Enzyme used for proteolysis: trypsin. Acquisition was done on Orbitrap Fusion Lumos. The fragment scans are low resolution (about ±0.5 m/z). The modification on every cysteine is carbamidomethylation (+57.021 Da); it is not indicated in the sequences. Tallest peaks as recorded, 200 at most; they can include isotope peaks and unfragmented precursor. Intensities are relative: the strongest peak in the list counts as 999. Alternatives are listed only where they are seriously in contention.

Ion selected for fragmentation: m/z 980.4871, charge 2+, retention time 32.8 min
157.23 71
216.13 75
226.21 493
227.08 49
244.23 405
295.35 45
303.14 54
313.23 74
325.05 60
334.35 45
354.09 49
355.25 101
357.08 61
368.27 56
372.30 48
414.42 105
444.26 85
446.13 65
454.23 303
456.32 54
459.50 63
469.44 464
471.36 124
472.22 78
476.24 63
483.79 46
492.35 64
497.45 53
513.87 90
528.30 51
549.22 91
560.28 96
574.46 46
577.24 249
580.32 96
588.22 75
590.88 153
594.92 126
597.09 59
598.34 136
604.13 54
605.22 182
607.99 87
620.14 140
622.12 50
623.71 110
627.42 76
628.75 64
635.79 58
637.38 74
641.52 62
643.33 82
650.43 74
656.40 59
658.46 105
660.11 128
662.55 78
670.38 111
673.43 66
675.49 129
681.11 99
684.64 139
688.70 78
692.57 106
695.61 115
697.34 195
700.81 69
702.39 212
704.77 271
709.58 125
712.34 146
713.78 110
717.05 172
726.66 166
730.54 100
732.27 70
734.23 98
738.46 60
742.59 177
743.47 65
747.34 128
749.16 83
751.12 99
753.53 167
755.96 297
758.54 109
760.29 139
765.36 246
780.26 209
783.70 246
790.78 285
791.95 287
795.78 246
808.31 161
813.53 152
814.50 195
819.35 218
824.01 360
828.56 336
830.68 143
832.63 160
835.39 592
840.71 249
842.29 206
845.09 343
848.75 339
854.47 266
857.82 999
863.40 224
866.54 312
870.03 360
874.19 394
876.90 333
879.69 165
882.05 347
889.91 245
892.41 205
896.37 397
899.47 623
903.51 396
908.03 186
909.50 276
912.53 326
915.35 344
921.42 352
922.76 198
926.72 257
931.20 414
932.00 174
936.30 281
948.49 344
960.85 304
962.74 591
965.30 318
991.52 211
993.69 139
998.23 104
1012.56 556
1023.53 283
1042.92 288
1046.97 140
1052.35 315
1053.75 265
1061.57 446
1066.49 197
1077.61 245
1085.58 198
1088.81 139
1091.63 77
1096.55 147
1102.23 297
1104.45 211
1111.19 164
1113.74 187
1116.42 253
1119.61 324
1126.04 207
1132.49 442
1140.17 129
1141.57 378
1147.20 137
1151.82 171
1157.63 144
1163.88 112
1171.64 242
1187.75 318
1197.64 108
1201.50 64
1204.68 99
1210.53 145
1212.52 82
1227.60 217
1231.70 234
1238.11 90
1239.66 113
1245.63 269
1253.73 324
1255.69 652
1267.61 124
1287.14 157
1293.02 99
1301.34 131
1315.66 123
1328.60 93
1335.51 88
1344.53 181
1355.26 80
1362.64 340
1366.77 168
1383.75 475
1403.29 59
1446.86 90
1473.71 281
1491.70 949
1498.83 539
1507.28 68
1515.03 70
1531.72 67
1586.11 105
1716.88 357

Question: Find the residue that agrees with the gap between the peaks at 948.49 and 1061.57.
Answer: With a residue mass of 113.08, leucine or isoleucine (L/I) matches the gap of 113.08.

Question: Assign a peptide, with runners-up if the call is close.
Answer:
1) MDSKDKNEIATEEPKPK [secure]

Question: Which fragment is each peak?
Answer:
226.21  y2-H2O
244.23  y2
355.25  y3-NH3
372.30  y3
444.26  b4-H2O
469.44  y4
549.22  a5
560.28  b5-NH3
577.24  b5
598.34  y5
692.57  y12 2+
819.35  b7
828.56  y7
857.82  y15 2+
899.47  y8
948.49  b8
1012.56  y9
1061.57  b9
1132.49  b10
1141.57  y10
1255.69  y11
1362.64  b12
1366.77  y12-NH3
1383.75  y12
1473.71  b13-H2O
1491.70  b13
1498.83  y13
1716.88  b15

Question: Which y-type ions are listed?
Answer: y2, y3, y4, y5, y7, y8, y9, y10, y11, y12, y13 and y15.

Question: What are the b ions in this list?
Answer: b5, b7, b8, b9, b10, b12, b13 and b15.

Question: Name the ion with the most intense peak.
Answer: That's y15 2+ at m/z 857.82, in other words the last 15 residues (SKDKNEIATEEPKPK), charge 2+.